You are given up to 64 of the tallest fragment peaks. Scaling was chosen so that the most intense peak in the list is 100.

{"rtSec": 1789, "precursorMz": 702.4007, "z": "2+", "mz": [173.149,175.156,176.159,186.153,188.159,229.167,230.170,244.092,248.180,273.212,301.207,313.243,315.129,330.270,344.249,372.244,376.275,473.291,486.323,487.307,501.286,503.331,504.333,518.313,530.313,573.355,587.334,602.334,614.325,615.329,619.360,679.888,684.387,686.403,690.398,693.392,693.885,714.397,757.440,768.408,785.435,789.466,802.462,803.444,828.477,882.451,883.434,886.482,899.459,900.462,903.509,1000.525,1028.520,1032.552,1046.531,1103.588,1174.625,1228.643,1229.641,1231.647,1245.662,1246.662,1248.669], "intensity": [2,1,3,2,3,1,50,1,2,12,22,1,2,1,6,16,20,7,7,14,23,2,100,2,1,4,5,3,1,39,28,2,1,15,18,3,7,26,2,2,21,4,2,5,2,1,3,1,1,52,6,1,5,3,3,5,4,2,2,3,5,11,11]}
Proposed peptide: (+229.16)-AAENVADQK(+229.16) - 0.99
PTMs: a TMT 6/10/11-plex tag on the N-terminus and a TMT 6/10/11-plex tag on K9
Elemental formula: C54[13C]8H104N14[15N]2O20
Theoretical neutral mass: 1402.7822 Da
Explained intensity: 87%
Backbone bonds with an ion: 8 of 8
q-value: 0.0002
Measured neutral mass: 1402.787 Da
Residues the ladder does not order: none
Ion assignments: 376.275 is y1, 504.333 is y2, 619.360 is y3, 690.398 is y4, 789.466 is y5, 903.509 is y6, 1032.552 is y7, 1103.588 is y8, 301.207 is b1, 372.244 is b2, 501.286 is b3, 615.329 is b4, 714.397 is b5, 785.435 is b6, 900.462 is b7, 1028.520 is b8, 486.323 is y2-H2O, 487.307 is y2-NH3, 602.334 is y3-NH3, 886.482 is y6-NH3, 768.408 is b6-NH3, 882.451 is b7-H2O, 883.434 is b7-NH3, 273.212 is a1, 344.249 is a2, 473.291 is a3, 587.334 is a4, 686.403 is a5, 757.440 is a6, 1000.525 is a8, 693.392 is p-H2O^2, 693.885 is p-NH3^2, 244.092 is int EN, 315.129 is int AEN, 230.170 is tag ion

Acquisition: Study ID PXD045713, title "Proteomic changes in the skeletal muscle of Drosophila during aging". The sample material stems from Drosophila melanogaster. Conditions of this sample: run type: fraction series; strain: w1118; material: thorax (skeletal muscle), male; mixed conditions: age 1 week and 8 weeks; fraction: 1. The digest was prepared with trypsin. Acquisition details: instrument Orbitrap Fusion, fragmentation HCD.